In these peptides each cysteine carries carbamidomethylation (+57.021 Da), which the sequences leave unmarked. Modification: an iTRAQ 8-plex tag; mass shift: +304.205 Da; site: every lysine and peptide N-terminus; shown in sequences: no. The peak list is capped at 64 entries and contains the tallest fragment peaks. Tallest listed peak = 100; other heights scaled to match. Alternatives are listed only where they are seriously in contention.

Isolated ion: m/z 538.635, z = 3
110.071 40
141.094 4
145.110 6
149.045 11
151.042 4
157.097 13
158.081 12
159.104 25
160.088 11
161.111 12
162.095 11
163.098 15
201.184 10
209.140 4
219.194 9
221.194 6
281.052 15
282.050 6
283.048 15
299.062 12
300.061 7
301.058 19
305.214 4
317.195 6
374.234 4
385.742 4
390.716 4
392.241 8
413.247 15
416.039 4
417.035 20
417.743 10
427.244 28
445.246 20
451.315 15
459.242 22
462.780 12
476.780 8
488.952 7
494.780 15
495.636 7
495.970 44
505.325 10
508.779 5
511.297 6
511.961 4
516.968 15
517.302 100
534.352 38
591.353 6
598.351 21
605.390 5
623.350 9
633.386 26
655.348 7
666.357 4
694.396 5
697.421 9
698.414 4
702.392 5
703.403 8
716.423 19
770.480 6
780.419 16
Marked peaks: y1 +K (451.315), y2 +M(ox) (598.351), y3 +V (697.421), y4(2+) +H (417.743), b1 +S (392.241), b2 +I (505.325), b3 +Q (633.386), b4 +M(ox) (780.419), b5(2+) +H (459.242), b6(2+) +V (508.779), y2-64 (534.352), y4-64 (770.480), y4-64(2+) (385.742), b4-64 (716.423), a3 (605.390), precursor-64(3+) (517.302), imm H (110.071), intact tag (305.214), y3 M+1 (698.414)
First choice: SIQM(ox)HVM(ox)K
Confidence: high, 99%
Mods: oxidation on M4 and oxidation on M7 | Chemical formula: C55[13C]14H120N18[15N]2O19S2 | Bond coverage: 7 of 7 | Residues the ladder does not order: none

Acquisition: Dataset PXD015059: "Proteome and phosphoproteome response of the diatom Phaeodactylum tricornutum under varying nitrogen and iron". Sample species: Phaeodactylum tricornutum. The diatom Phaeodactylum tricornutum was grown under varying iron levels over a diel cycle, or under short-term nitrogen changes with different nitrogen sources. The proteome and phosphoproteome were profiled with iTRAQ labelling to find phosphorylation changes tied to nutrient status. Experimental condition: material: cells; fraction: fraction 4. Source instrument: LTQ Orbitrap Velos.